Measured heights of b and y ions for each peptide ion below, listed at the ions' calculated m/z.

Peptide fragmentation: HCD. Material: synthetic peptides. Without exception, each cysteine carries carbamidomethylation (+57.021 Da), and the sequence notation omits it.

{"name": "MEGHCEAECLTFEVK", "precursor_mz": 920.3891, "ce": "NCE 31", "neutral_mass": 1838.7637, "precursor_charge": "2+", "productMz": [147.113,246.181,261.090,375.224,455.171,522.292,552.681,609.223,615.201,623.340,659.747,736.424,744.244,761.837,790.348,815.281,854.869,896.455,944.324,1025.497,1096.534,1104.354,1217.438,1225.577,1318.486,1385.608,1465.554,1579.688,1594.597], "height": [617,994,72,432,770,471,146,105,445,570,328,133,458,811,774,395,233,369,654,290,613,408,431,585,244,999,99,89,313], "ann": ["y1","y2","b2","y3","b4","y4","b9(2+)","b10(2+)","b5","y5","b11(2+)","y6","b6","y12(2+)","y13(2+)","b7","y14(2+)","y7","b8","y8","y9","b9","b10","y10","b11","y11","b12","y13","b13"]}

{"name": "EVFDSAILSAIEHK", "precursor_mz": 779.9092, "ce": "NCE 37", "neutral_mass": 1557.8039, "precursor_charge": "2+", "productMz": [147.113,229.118,284.172,376.187,413.214,491.214,526.298,534.806,578.246,597.336,649.283,684.367,762.367,797.452,910.536,981.573,1068.605,1183.632,1330.700], "height": [129,770,999,73,455,54,298,28,24,291,77,828,33,977,554,305,372,345,286], "ann": ["y1","b2","y2","b3","y3","b4","y4","y10(2+)","b5","y5","b6","y6","b7","y7","y8","y9","y10","y11","y12"]}

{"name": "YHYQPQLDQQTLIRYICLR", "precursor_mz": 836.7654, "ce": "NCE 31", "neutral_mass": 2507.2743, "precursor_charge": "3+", "productMz": [175.119,301.130,464.193,592.251,724.381,732.411,789.925,817.363,846.467,930.447,959.022,1023.052,1104.583], "height": [58,508,210,99,37,250,48,17,25,25,999,274,718], "ann": ["y1","b2","b3","b4","y5","y11(2+)","y12(2+)","b6","y13(2+)","b7","y15(2+)","y16(2+)","y17(2+)"]}

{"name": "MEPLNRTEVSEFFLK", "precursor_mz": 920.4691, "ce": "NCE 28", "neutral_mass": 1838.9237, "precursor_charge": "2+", "productMz": [147.113,260.197,261.090,407.265,554.334,579.285,643.806,717.340,741.371,770.408,790.428,847.416,869.477,971.461,1070.530,1157.562,1286.604,1433.673,1579.848,1580.741,1693.825], "height": [189,275,88,159,141,46,189,215,33,83,999,99,44,117,128,39,234,185,40,259,144], "ann": ["y1","y2","b2","y3","y4","b10(2+)","b11(2+)","b12(2+)","b6","y6","y13(2+)","b14(2+)","y7","b8","b9","b10","b11","b12","y13","b13","b14"]}

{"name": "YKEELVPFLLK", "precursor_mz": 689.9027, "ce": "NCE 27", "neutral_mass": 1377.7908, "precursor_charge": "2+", "productMz": [147.113,260.197,292.166,373.281,421.208,430.232,503.766,520.349,550.251,560.308,608.371,616.850,617.402,663.335,716.471,762.403,829.555,859.456,958.597,1006.524,1087.640,1119.609,1215.735,1232.693], "height": [90,91,457,41,188,14,4,14,68,21,406,6,599,82,227,205,186,5,318,54,999,100,6,57], "ann": ["y1","y2","b2","y3","b3","b7(2+)","b8(2+)","y4","b4","b9(2+)","y10(2+)","b10(2+)","y5","b5","y6","b6","y7","b7","y8","b8","y9","b9","y10","b10"]}

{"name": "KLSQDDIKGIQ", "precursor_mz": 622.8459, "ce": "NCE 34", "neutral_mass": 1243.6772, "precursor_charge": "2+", "productMz": [147.076,242.186,260.160,317.182,329.218,445.277,457.277,458.740,464.759,493.269,502.256,549.811,558.361,572.304,673.388,687.331,788.415,800.415,916.473,928.510,985.531,1003.505,1098.615,1116.589], "height": [999,250,154,51,58,341,19,4,12,257,8,105,118,69,49,196,67,179,23,87,102,180,86,65], "ann": ["y1","b2","y2","y3","b3","y4","b4","y8(2+)","b8(2+)","b9(2+)","y9(2+)","b10(2+)","y5","b5","y6","b6","y7","b7","y8","b8","b9","y9","b10","y10"]}

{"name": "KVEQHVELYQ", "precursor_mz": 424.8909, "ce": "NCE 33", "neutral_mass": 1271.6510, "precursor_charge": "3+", "productMz": [147.076,228.171,310.140,311.669,357.213,361.203,423.224,425.725,482.267,563.798,622.331,721.399,850.442,963.526], "height": [478,17,25,170,16,181,7,999,271,16,212,39,113,60], "ann": ["y1","b2","y2","b5(2+)","b3","b6(2+)","y3","b7(2+)","b8(2+)","b9(2+)","b5","b6","b7","b8"]}

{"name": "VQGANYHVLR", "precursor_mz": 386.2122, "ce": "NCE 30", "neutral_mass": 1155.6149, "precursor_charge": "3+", "productMz": [175.119,228.134,262.669,285.156,288.203,344.200,387.271,401.222,436.741,465.251,524.330,687.394,801.437,872.474,929.495], "height": [407,183,305,26,387,238,740,324,237,730,999,444,273,105,80], "ann": ["y1","b2","y4(2+)","b3","y2","y5(2+)","y3","y6(2+)","y7(2+)","y8(2+)","y4","y5","y6","y7","y8"]}

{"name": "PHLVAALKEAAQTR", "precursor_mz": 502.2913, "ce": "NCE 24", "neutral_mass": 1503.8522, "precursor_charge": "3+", "productMz": [175.119,235.119,276.167,348.203,402.222,404.225,447.271,475.262,480.287,494.283,515.806,529.801,546.299,579.336,589.346,635.878,665.878,675.342,702.430,704.407,803.437,830.525], "height": [24,489,19,65,116,49,14,138,90,43,61,62,208,251,195,999,15,413,189,223,99,16], "ann": ["y1","b2","y2","b3","y7(2+)","y3","b4","y4","b9(2+)","y9(2+)","b10(2+)","y10(2+)","y5","y11(2+)","b6","y12(2+)","b13(2+)","y6","b7","y13(2+)","y7","b8"]}

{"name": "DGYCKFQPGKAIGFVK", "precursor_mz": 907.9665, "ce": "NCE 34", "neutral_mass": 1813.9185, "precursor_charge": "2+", "productMz": [147.113,246.181,336.119,450.271,496.150,563.355,634.392,660.395,740.411,771.313,819.509,899.372,916.561,1191.688], "height": [566,232,420,493,189,213,202,75,82,340,107,348,999,280], "ann": ["y1","y2","b3","y4","b4","y5","y6","y12(2+)","y13(2+)","b6","y8","b7","y9","y11"]}

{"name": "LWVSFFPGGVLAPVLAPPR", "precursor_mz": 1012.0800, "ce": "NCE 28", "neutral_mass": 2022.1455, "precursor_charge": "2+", "productMz": [175.119,272.172,300.171,369.224,399.239,440.262,622.380,633.340,695.914,749.467,780.408,820.504,933.588,1243.752,1390.821,1624.921], "height": [26,74,145,163,41,37,114,26,84,156,112,81,133,999,207,26], "ann": ["y1","y2","b2","y3","b3","y4","y13(2+)","b5","y14(2+)","y7","b6","y8","y9","y13","y14","y16"]}

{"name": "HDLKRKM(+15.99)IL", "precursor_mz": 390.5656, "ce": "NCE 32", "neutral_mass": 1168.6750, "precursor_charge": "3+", "productMz": [132.102,245.186,253.093,366.177,389.738,402.760,459.302,463.255,516.815,519.797,650.373,778.468,804.512], "height": [640,58,999,75,257,51,44,229,104,105,30,71,35], "ann": ["y1","y2","b2","b3","b6(2+)","y6(2+)","y7(2+)","b7(2+)","y8(2+)","b8(2+)","b5","b6","y6"]}

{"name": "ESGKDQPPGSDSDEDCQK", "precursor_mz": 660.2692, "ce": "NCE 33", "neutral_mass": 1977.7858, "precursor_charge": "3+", "productMz": [147.113,217.082,275.171,402.198,435.202,550.229,619.236,645.284,667.762,679.272,742.337,794.299,839.389,881.331,881.863,896.411,925.379,996.357,1083.390,1140.411,1237.464], "height": [247,85,92,33,366,330,457,534,999,378,80,347,39,470,63,62,75,337,192,487,441], "ann": ["y1","b2","y2","b4","y3","y4","y11(2+)","b6","y12(2+)","y5","b7","y6","b8","y7","y16(2+)","b9","y17(2+)","y8","y9","y10","y11"]}

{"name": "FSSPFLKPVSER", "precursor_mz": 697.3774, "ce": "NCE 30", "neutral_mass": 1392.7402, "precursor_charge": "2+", "productMz": [175.119,235.108,304.162,322.140,358.208,391.194,414.751,419.193,488.285,490.262,536.811,566.261,580.327,587.315,623.843,715.410,807.440,828.494,975.562,1003.561,1072.615,1159.647,1219.636,1246.679], "height": [89,48,11,15,106,43,11,29,65,15,999,27,544,822,201,395,17,244,129,5,280,63,16,13], "ann": ["y1","b2","y2","b3","y6(2+)","y3","y7(2+)","b4","y8(2+)","y4","y9(2+)","b5","y10(2+)","y5","y11(2+)","y6","b7","y7","y8","b9","y9","y10","b11","y11"]}